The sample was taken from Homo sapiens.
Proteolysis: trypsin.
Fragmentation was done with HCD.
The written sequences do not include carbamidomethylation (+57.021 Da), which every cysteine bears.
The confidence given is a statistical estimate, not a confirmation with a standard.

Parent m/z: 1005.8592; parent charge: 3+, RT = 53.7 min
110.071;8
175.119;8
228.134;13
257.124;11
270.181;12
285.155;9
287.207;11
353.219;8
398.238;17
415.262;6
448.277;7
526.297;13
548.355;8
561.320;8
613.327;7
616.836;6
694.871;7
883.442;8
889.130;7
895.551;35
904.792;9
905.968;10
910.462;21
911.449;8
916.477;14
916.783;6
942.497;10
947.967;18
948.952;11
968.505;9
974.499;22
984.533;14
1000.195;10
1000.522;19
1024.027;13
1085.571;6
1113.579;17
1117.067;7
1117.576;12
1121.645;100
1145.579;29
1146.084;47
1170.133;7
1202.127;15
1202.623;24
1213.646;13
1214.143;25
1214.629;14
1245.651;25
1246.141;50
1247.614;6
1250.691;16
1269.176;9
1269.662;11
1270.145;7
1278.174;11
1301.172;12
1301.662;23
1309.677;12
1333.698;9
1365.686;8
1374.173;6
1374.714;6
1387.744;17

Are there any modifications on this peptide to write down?
Yes, it is modified: oxidation on M13.

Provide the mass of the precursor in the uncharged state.
By the relation M = (m/z − 1.00728) × 3, M is 3014.556 Da.

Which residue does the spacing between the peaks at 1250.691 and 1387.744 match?
The spacing comes out at 137.053. That corresponds to histidine (H), residue mass 137.059.

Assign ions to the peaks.
ion	m/z
y1	175.119
y4	548.355
y7	895.551
y7^2+	448.277
y9	1121.645
y9^2+	561.320
y10	1250.691
y11	1387.744
y14^2+	905.968
y15^2+	974.499
y16^2+	1024.027
y17^2+	1117.067
y18^2+	1145.579
y19^2+	1202.127
y20^2+	1245.651
y21^2+	1309.677
b3	270.181
b4	398.238
b5	526.297
b6	613.327
b15^2+	883.442
b16^2+	947.967
y10-H2O^2+	616.836
y15-CH4SO^2+	942.497
y18-CH4SO^2+	1113.579
y20-CH4SO^2+	1213.646
y21-NH3^2+	1301.172
parent-NH3^3+	1000.195
internal-VQ	228.134
internal-QQ	257.124
internal-GVQ	285.155
immonium H	110.071
parent-NH3^3+ isotope	1000.522
y17^2+ isotope	1117.576
y18^2+ isotope	1146.084
y19^2+ isotope	1202.623
y20-CH4SO^2+ isotope	1214.143

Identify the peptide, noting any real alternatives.
LGVQQSLGWVHYM[Oxidation]IHEPEPHILLFR (confidence 99%)

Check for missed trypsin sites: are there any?
There are none.

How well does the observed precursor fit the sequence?
A theoretical m/z of 1005.8602 puts the error at -1.0 ppm.

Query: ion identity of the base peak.
The ion at m/z 1121.645 is y9, corresponding to the last 9 residues (PEPHILLFR), charge 1+.